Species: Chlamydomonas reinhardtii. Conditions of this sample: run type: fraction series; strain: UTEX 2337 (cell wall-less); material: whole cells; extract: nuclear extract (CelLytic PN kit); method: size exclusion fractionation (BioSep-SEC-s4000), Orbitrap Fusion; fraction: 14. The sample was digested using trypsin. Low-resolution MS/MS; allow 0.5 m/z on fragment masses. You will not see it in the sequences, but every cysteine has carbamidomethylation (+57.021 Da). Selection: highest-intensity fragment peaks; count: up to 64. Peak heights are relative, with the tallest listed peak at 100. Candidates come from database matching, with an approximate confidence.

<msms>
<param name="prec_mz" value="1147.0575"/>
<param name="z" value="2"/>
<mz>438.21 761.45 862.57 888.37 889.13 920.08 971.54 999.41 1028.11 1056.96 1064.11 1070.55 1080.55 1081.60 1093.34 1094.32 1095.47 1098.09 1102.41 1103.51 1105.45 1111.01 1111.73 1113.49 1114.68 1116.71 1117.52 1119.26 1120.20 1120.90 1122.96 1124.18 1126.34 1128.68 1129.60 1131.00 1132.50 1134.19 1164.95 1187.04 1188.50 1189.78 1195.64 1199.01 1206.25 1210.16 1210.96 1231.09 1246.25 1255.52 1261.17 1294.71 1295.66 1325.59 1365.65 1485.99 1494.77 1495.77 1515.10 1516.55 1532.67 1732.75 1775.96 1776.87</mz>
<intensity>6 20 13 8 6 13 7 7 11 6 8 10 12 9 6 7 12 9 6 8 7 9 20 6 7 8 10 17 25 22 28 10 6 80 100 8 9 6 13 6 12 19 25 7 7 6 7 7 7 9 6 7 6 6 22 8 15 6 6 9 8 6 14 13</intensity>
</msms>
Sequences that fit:
1. EMEQPALEAVDSMTPLIFGSK [fairly high]
PTMs: none
Calculated mass: 2292.1018 Da
Error: -0.6 ppm
Protein's organism: Chlamydomonas reinhardtii
Neutral mass: 2292.100 Da
Ion assignments: 438.21 = y4, 761.45 = y7, 862.57 = y8, 888.37 = y17^2, 971.54 = a9, 999.41 = b9, 1070.55 = a10, 1080.55 = y10, 1081.60 = y10+i, 1195.64 = y11, 1294.71 = y12, 1295.66 = y12+i, 1365.65 = y13, 1494.77 = y14, 1495.77 = y14+i, 1532.67 = b14, 1775.96 = y17, 1776.87 = y17+i